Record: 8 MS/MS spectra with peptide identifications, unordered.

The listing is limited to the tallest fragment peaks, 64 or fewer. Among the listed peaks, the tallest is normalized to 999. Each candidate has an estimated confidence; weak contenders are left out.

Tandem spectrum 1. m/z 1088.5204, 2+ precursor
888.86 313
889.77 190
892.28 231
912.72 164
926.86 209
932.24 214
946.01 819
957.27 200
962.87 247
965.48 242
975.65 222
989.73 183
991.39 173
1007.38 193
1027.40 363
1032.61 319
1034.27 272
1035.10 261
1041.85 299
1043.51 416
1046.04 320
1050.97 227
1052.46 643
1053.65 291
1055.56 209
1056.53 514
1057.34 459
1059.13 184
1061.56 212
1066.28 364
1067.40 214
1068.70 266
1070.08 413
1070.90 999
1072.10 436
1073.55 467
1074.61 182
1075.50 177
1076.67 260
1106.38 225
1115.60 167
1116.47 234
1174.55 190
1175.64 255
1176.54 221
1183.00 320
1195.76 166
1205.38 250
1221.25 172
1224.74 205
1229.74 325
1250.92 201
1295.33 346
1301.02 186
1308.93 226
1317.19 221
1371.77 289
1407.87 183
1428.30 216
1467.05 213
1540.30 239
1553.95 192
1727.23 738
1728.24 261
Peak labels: 1229.74 is y11+
Candidate: YTGKPAEEAGFVYASFPDAR (0.90)
Bonds covered: 1 of 19
Measured neutral mass: 2175.026 Da

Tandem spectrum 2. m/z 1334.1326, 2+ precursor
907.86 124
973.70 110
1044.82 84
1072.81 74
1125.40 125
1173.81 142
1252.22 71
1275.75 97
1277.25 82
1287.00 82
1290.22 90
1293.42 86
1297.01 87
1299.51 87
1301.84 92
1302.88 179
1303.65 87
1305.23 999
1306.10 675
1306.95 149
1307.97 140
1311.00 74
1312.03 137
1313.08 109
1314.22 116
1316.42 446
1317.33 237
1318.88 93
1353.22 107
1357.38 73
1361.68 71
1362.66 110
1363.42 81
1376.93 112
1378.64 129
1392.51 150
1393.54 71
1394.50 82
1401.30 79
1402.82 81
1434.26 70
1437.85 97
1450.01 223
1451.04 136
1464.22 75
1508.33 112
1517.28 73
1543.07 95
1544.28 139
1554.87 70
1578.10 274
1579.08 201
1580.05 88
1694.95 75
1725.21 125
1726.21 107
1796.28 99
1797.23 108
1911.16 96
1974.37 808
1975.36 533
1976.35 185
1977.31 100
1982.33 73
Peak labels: 973.70 is y9+ | 1044.82 is y10+ | 1072.81 is b10-H2O+ | 1173.81 is y11+ | 1302.88 is y12+ | 1450.01 is y13+ | 1451.04 is y13+ M+1 | 1578.10 is y15+ | 1579.08 is y15+ M+1 | 1694.95 is b16+ | 1725.21 is y16+ | 1726.21 is y16+ M+1 | 1796.28 is y17+ | 1797.23 is y17+ M+1 | 1911.16 is y18+ | 1982.33 is y19+
Candidate: WAEVLSADAFGAFEEAGLDNENAIK (0.90)
Bonds covered: 10 of 24
Measured neutral mass: 2666.251 Da

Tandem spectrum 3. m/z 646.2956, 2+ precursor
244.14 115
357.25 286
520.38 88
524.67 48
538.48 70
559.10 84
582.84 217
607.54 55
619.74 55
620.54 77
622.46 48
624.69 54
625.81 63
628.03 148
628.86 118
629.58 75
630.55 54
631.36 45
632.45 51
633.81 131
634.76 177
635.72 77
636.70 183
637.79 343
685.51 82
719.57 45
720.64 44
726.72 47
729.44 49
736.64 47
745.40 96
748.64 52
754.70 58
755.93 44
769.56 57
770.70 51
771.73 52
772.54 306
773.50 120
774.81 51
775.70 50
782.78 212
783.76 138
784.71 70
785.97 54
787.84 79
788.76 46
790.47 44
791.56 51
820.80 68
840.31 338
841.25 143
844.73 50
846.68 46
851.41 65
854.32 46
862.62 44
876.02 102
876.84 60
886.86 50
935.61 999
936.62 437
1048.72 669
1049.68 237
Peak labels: 244.14 is b2+ | 357.25 is b3+ | 520.38 is b4+ | 538.48 is y4+ | 607.54 is b5+ | 685.51 is y5+ | 772.54 is y6+ | 773.50 is y6+ M+1 | 935.61 is y7+ | 936.62 is y7+ M+1 | 1048.72 is y8+ | 1049.68 is y8+ M+1
Candidate: NEIYSFFDEK (0.99)
Bonds covered: 5 of 9
Measured neutral mass: 1290.577 Da

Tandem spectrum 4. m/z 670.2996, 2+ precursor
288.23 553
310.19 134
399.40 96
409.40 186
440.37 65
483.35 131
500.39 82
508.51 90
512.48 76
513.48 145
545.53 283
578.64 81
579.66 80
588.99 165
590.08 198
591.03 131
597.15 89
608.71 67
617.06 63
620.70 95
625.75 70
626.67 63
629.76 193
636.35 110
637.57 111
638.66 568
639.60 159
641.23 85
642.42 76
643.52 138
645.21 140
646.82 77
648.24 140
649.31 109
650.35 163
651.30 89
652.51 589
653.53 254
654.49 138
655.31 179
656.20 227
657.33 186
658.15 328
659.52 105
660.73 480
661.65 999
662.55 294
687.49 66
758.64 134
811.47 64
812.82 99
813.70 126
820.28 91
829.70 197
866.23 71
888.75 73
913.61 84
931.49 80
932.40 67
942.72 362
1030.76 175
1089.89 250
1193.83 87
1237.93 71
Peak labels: 310.19 is y2+ | 409.40 is y3+ | 508.51 is y4+ | 545.53 is y9++ | 588.99 is y10++ | 661.65 is p-H2O++ | 813.70 is y7+ | 913.61 is b8-H2O+ | 931.49 is b8+ | 942.72 is y8+ | 1030.76 is b9+ | 1089.89 is y9+ | 1193.83 is b10+
Candidate: YSM(ox)EM(ox)SAVVYK (0.99)
Bonds covered: 8 of 10
Measured neutral mass: 1338.585 Da

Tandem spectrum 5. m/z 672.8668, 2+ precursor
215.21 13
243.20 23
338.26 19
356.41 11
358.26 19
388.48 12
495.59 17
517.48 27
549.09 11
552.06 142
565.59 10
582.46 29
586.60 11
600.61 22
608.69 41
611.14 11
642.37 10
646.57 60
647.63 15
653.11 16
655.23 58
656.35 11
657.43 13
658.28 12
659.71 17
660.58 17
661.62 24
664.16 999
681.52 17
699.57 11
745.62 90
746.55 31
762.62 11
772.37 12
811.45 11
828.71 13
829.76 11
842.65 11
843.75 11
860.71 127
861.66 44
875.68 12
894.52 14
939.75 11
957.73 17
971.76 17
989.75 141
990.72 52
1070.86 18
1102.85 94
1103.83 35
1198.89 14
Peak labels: 243.20 is b2+ | 517.48 is y4+ | 552.06 is y9++ | 582.46 is b5-H2O+ | 600.61 is b5+ | 608.69 is y10++ | 646.57 is y5+ | 647.63 is y5+ M+1 | 664.16 is p-H2O++ | 745.62 is y6+ | 746.55 is y6+ M+1 | 860.71 is y7+ | 861.66 is y7+ M+1 | 989.75 is y8+ | 990.72 is y8+ M+1 | 1102.85 is y9+ | 1103.83 is y9+ M+1
Candidate: ELLEDVEELKK (0.99)
Bonds covered: 7 of 10
Measured neutral mass: 1343.719 Da

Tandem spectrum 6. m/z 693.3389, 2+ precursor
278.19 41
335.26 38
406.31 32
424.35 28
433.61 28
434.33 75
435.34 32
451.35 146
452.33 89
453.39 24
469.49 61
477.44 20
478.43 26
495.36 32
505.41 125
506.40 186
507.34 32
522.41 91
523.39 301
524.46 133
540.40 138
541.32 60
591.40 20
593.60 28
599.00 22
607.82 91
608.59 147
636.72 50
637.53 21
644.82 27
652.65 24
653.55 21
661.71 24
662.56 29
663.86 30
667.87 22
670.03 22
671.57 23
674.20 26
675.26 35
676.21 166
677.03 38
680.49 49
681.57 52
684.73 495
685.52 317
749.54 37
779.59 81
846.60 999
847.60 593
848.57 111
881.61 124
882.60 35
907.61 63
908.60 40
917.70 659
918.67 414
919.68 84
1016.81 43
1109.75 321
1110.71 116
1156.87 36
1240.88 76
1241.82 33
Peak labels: 451.35 is b5-H2O+ | 469.49 is b5+ | 478.43 is y4+ | 522.41 is b6-H2O+ | 523.39 is b6-NH3+ | 524.46 is b6-NH3+ M+1 | 540.40 is b6+ | 541.32 is b6+ M+1 | 607.82 is y12++ | 684.73 is p-H2O++ | 749.54 is y7+ | 846.60 is y8+ | 847.60 is y8+ M+1 | 917.70 is y9+ | 918.67 is y9+ M+1 | 1016.81 is y10+
Candidate: NGPTVAPPSSDTSR (0.99)
Bonds covered: 6 of 13
Measured neutral mass: 1384.663 Da

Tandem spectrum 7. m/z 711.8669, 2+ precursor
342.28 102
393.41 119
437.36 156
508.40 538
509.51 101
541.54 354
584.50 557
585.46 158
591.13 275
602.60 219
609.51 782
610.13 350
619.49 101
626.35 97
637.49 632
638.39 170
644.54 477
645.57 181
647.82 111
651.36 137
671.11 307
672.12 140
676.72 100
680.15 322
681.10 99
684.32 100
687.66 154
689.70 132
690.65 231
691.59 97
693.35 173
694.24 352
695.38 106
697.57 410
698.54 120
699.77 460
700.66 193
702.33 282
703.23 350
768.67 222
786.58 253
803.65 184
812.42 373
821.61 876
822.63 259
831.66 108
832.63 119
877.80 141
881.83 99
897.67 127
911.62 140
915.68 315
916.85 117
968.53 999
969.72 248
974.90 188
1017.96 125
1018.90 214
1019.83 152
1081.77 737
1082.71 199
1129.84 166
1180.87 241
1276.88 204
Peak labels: 342.28 is b3+ | 393.41 is y3+ | 437.36 is b4-H2O+ | 508.40 is y4+ | 509.51 is y4+ M+1 | 541.54 is y9++ | 584.50 is b5-H2O+ | 585.46 is b5-H2O+ M+1 | 591.13 is y10++ | 602.60 is b5+ | 619.49 is y5-H2O+ | 637.49 is y5+ | 638.39 is y5+ M+1 | 647.82 is y11++ | 697.57 is b6-H2O+ | 698.54 is b6-H2O+ M+1 | 703.23 is p-H2O++ | 768.67 is b7-H2O+ | 786.58 is b7+ | 821.61 is y7+ | 822.63 is y7+ M+1 | 897.67 is b8-H2O+ | 915.68 is b8+ | 916.85 is b8+ M+1 | 968.53 is y8+ | 969.72 is y8+ M+1 | 1081.77 is y9+ | 1082.71 is y9+ M+1 | 1129.84 is b10+ | 1180.87 is y10+ | 1276.88 is b11+ or y11-NH3+
Candidate: ELVLM(ox)LAEDVM(ox)K (0.99)
Bonds covered: 9 of 11
Measured neutral mass: 1421.719 Da

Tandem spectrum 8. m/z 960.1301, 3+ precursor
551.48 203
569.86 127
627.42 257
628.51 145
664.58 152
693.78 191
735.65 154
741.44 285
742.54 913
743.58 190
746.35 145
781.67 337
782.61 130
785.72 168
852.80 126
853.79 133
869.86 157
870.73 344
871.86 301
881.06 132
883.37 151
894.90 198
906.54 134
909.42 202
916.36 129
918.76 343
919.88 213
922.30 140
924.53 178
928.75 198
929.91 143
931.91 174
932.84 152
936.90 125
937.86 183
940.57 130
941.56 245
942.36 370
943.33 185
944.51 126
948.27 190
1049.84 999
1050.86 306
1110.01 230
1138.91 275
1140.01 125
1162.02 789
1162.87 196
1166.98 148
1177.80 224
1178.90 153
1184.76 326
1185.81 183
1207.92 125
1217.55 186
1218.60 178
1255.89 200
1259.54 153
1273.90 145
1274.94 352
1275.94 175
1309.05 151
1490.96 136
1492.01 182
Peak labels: 781.67 is y7+ | 782.61 is y7+ M+1 | 785.72 is b7+ | 870.73 is b15++ | 909.42 is y16++ | 928.75 is y8+ | 929.91 is y8+ M+1 | 1049.84 is b18++ | 1138.91 is y10+ | 1140.01 is y10+ M+1 | 1162.02 is y20++
Candidate: SVEQLPMNYGDVEYDPLFPFGYGLK (0.90)
Bonds covered: 6 of 24
Measured neutral mass: 2877.368 Da

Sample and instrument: Organism: Selaginella moellendorffii. Digestion: trypsin. The instrument in this experiment was Orbitrap Fusion Lumos. Fragment masses are of low resolution, good to about 0.5 m/z.